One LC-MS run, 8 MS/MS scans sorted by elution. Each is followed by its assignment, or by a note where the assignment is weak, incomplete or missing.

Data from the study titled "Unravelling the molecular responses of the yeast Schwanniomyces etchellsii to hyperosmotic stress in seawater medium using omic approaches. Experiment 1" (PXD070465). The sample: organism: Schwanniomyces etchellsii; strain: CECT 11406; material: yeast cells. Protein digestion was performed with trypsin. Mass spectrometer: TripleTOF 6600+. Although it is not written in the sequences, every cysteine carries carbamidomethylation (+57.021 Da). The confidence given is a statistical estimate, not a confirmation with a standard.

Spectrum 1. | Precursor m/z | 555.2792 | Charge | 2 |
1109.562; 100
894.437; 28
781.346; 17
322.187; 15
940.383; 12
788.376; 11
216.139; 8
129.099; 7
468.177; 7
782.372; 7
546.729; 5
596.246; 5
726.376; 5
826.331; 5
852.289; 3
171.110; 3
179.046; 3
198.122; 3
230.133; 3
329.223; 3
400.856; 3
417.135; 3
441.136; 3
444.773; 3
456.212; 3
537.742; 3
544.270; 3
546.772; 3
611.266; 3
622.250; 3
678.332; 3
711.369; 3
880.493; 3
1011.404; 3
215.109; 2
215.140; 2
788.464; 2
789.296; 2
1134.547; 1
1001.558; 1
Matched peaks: p = 1109.56, y7 = 894.44, y6 = 781.35, y2 = 322.19, b7 = 788.38, b2-H2O = 198.12, p-NH3^2 = 546.77
Top hit: SKLSQEDFR - 90%
Elemental formula: C47H76N14O17
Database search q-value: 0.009
Measured neutral mass: 1108.544 Da
Order not fixed by the main ion series: S1-K2, S4-D7, F8-R9

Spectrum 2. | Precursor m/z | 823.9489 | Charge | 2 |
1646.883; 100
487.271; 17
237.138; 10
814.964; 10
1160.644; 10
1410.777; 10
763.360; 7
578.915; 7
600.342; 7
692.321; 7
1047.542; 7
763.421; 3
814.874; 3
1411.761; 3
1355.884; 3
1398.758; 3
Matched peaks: p = 1646.88, b10 = 1160.64, y5 = 600.34, b6 = 692.32, b9 = 1047.54
Top hit: AKEEFSNLKLPSQR - 60%
Measured neutral mass: 1645.883 Da

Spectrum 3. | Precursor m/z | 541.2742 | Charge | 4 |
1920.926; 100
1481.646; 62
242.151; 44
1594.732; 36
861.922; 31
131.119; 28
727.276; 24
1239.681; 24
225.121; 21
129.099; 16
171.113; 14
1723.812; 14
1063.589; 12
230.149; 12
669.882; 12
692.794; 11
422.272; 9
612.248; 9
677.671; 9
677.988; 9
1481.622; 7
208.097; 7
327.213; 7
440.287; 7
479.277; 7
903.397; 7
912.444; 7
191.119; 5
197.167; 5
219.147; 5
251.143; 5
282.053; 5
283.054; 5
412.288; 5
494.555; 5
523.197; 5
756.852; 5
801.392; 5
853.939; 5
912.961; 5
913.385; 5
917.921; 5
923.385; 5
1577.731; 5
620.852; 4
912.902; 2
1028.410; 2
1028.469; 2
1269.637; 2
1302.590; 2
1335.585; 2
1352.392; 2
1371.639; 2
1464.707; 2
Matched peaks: y15 = 1920.93, y11 = 1481.65, b2 = 242.15, y12 = 1594.73, y13^2 = 861.92, b2-NH3 = 225.12, int TK = 230.15, y10^2 = 692.79, int PTKL = 440.29, y14^2 = 912.44, y11^3 = 494.56
Top hit: IQPTKLPSDREQWECFK - 90%
Elemental formula: C96H148N26O29S
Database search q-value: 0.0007
Measured neutral mass: 2161.068 Da
Order not fixed by the main ion series: I1-Q2, S8-K17

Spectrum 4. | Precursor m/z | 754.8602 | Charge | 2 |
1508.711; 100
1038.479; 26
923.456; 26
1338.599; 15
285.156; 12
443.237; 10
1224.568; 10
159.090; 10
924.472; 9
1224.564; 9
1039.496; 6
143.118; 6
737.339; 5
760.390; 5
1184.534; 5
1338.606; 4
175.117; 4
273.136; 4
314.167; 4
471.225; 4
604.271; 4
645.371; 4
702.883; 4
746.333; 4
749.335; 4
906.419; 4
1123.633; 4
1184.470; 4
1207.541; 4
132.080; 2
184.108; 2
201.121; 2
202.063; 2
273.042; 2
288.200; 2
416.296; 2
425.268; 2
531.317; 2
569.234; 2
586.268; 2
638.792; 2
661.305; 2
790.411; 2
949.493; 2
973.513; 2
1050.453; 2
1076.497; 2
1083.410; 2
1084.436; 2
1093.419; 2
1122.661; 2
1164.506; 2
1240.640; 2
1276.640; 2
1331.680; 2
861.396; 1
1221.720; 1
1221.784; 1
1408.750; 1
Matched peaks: p = 1508.71, y8 = 1038.48, y7 = 923.46, b3 = 285.16, imm W = 159.09, y9 = 1224.56, a2 = 143.12, y6 = 760.39, y10 = 1338.61, y1 = 175.12, y9-NH3^2 = 604.27, y5 = 645.37, p-NH3^2 = 746.33, b6 = 749.34, y7-NH3 = 906.42, y9-NH3 = 1207.54, y2 = 288.20, y3 = 416.30, y4 = 531.32, b5-NH3 = 569.23, b5 = 586.27, y10-NH3^2 = 661.31, b9 = 1093.42
Top hit: GLNWDYDNDKIR - 99%
Elemental formula: C66H97N19O22
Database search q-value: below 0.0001
Measured neutral mass: 1507.706 Da
Order not fixed by the main ion series: G1-L2

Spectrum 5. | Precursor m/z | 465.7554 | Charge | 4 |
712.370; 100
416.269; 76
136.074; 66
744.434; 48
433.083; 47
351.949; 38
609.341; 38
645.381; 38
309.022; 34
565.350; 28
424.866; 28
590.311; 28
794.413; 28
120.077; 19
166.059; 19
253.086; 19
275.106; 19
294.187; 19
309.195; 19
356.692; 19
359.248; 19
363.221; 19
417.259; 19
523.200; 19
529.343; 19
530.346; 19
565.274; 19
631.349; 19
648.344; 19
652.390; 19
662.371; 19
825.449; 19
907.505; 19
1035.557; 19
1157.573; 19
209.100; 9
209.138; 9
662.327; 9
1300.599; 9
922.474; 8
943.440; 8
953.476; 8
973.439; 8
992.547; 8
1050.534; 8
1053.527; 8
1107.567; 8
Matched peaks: y6 = 712.37, imm Y = 136.07, b6 = 744.43, b5 = 645.38, y6^2 = 356.69, b3 = 417.26, y7 = 825.45, b7 = 907.51, b8 = 1035.56, b3^2 = 209.14
Top hit: IFRDLVYQIPTETHK - 90%
Elemental formula: C86H134N22O24
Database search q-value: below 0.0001
Measured neutral mass: 1858.992 Da
Order not fixed by the main ion series: I1-R3, D4-L5, P10-K15

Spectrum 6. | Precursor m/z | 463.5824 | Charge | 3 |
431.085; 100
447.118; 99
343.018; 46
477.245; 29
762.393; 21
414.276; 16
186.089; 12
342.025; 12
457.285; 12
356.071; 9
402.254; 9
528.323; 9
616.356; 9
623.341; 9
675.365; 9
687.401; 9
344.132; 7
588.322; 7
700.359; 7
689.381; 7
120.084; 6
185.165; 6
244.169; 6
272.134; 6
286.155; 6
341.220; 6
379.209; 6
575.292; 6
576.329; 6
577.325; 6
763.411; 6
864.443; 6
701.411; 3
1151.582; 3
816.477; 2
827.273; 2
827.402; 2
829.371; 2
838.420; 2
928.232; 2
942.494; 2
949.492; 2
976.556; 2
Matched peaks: y6 = 762.39, b2 = 186.09, y3 = 402.25, y5 = 675.37, y4 = 588.32, y2-NH3 = 272.13, y4-NH3^2 = 286.16
Top hit: NAVQITSSWINR - 90%
Elemental formula: C60H97N19O19
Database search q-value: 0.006
Measured neutral mass: 1387.725 Da
Order not fixed by the main ion series: N1-A2, V3-T6, I10-R12

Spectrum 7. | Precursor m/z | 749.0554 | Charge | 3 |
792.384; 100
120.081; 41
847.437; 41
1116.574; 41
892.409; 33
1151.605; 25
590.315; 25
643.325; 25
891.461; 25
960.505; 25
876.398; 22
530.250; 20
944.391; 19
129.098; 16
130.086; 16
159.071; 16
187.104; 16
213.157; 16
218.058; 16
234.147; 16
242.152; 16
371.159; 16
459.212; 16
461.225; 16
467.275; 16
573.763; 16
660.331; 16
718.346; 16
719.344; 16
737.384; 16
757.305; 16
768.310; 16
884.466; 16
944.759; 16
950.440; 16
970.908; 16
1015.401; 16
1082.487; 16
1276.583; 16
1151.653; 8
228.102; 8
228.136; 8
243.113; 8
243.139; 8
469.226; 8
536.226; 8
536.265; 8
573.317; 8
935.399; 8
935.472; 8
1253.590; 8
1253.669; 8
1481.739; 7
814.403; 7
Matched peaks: y11 = 1116.57, y6 = 590.32, b7 = 643.33, y9 = 960.51, y1-NH3 = 130.09, b2 = 218.06, y5-H2O = 459.21, b9 = 884.47
Top hit: GCLGAIAQLGTSGVLEQLSGDAK - 90%
Elemental formula: C94H161N27O34S
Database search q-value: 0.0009
Measured neutral mass: 2244.144 Da
Order not fixed by the main ion series: G1-C2, L3-A7, Q8-L9, G10-S12, G13-V14, L15-Q17, L18-K23

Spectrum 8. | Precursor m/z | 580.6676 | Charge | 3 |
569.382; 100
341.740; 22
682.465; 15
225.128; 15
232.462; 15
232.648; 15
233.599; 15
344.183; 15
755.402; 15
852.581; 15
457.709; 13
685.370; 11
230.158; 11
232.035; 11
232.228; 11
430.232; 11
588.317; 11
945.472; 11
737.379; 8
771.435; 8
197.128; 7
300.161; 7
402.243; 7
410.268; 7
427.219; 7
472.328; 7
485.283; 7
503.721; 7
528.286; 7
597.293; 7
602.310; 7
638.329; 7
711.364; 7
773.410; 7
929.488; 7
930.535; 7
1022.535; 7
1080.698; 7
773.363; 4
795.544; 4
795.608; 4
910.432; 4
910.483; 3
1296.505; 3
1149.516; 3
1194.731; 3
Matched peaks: y5 = 569.38, y6^2 = 341.74, y6 = 682.47, b2-H2O = 225.13, b3 = 344.18, b7-H2O = 755.40, y8 = 852.58, int TTNL = 430.23, b9 = 945.47, b4-H2O = 427.22, y4 = 472.33, b7 = 773.41, y10 = 1080.70, y7 = 795.54, y11 = 1194.73
Top hit: (ac)-SLTTTNLDGILPLIAR - 99%
Elemental formula: C77H134N20O25
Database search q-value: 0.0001
Measured neutral mass: 1738.981 Da
Order not fixed by the main ion series: S1-T3, L13-R16